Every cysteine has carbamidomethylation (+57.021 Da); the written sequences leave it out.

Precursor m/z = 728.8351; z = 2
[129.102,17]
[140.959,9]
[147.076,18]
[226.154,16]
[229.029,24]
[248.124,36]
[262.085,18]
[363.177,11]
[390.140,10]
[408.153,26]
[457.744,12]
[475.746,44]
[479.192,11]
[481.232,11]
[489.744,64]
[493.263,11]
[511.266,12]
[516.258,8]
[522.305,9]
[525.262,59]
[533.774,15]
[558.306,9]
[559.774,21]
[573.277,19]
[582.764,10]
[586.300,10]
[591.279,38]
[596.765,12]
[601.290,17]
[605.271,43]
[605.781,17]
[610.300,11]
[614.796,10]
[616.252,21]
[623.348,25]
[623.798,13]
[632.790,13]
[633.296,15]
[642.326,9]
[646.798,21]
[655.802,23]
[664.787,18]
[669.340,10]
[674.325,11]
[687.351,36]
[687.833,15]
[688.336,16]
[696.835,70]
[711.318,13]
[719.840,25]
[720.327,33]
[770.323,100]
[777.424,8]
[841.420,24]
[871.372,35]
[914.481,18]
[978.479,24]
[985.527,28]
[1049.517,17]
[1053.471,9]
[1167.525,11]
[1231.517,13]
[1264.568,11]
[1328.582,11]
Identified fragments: 147.076 -> y(1), 248.124 -> y(2), 408.153 -> y(3), 479.192 -> y(4), 616.252 -> y(5), 770.323 -> y(7), 871.372 -> y(8), 1231.517 -> y(11), 1328.582 -> y(12), 664.787 -> y(12)^2+, 226.154 -> b(2), 586.300 -> b(5), 687.351 -> b(6), 841.420 -> b(8), 978.479 -> b(9), 489.744 -> b(9)^2+, 1049.517 -> b(10), 525.262 -> b(10)^2+, 605.271 -> b(11)^2+, 655.802 -> b(12)^2+, 390.140 -> y(3)-H2O, 1053.471 -> y(10)-CH4SO, 1167.525 -> y(11)-CH4SO, 1264.568 -> y(12)-CH4SO, 632.790 -> y(12)-CH4SO^2+, 522.305 -> b(5)-CH4SO, 623.348 -> b(6)-CH4SO, 669.340 -> b(6)-H2O, 777.424 -> b(8)-CH4SO, 914.481 -> b(9)-CH4SO, 481.232 -> b(9)-NH3^2+, 516.258 -> b(10)-H2O^2+, 596.765 -> b(11)-NH3^2+, 646.798 -> b(12)-H2O^2+, 558.306 -> a(5), 696.835 -> precursor-CH4SO^2+, 720.327 -> precursor-NH3^2+, 262.085 -> internal NM[+15.9949], 363.177 -> internal PGHA, 633.296 -> y(12)-CH4SO^2+ 13C
Likeliest peptide: KPNM[+15.9949]VTPGHACTQ
Match confidence: very strong, 99%
Other possibilities: none in contention
Mods: oxidation on M4; Chemical formula: C59H97N19O20S2; Calculated mass: 1455.6599 Da; Mass error: -2.9 ppm; Explained intensity: 69%; Bonds covered: 9 of 12; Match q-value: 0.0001

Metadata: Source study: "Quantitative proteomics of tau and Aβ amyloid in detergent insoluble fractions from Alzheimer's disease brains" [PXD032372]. In terms of species, the sample is from Homo sapiens. Conditions of this sample: material: frontal cortex; clinical group: Alzheimer's disease. Protein digestion was performed with Lys-N. Measured on Orbitrap Eclipse (HCD).